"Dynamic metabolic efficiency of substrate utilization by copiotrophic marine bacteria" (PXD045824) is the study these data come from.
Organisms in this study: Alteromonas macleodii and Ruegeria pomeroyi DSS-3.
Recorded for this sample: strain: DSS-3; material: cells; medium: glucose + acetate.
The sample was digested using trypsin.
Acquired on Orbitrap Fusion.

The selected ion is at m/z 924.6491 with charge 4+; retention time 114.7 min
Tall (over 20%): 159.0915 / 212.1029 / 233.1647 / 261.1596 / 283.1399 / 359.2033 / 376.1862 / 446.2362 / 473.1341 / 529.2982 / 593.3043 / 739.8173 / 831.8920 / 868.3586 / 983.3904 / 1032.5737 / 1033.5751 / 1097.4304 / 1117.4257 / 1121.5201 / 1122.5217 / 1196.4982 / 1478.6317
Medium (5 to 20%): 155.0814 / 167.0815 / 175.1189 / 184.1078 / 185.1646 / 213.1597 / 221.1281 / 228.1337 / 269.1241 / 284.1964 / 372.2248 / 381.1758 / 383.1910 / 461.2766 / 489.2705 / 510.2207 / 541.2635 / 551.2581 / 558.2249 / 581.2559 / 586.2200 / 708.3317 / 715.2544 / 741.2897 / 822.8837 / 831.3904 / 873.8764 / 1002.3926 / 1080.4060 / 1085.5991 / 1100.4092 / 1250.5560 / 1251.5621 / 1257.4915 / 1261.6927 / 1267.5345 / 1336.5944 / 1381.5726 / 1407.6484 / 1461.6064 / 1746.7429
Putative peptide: FIDLPPGEEAC[Carbamidomethyl]FNDASWGPNPNAVNDC[Carbamidomethyl]DFSPSR
Reliability: 99%
Theoretical neutral mass: 3694.5729 Da
Precursor error: -1.5 ppm
Explained intensity: 59%
Backbone bonds with an ion: 16 of 32
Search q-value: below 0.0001
Protein: Glycine betaine/proline ABC transporter, periplasmic substrate-binding protein (SPO1131, Q5LUC3)
Taxon: Ruegeria pomeroyi
Neutral mass: 3694.567 Da
Order not fixed by the main ion series: F1-I2, P5-W17, G18-N20, P31-S32
Peak assignments: 376.1862 b3 | 1097.4304 y9 | 359.2033 y3 | 159.0915 W immonium | 233.1647 a2 | 212.1029 int(PN) | 1478.6317 y13 | 593.3043 y5 | 446.2362 y4 | 1196.4982 y10 | 868.3586 y7 | 739.8173 y13 2+ | 283.1399 int(PNA) | 983.3904 y8 | 261.1596 b2 | 1267.5345 y11 | 510.2207 int(PPGEE) | 708.3317 y6 | 581.2559 int(PPGEEA) | 461.2766 a4 | 381.1758 int(PPGE) | 489.2705 b4 | 175.1189 y1 | 155.0814 int(PG) | 269.1241 int(GPN) | 1381.5726 y12 | 1746.7429 y16 | 873.8764 y16 2+ | 1080.4060 y9-NH3 | 1461.6064 y13-NH3 | 184.1078 int(PN-CO)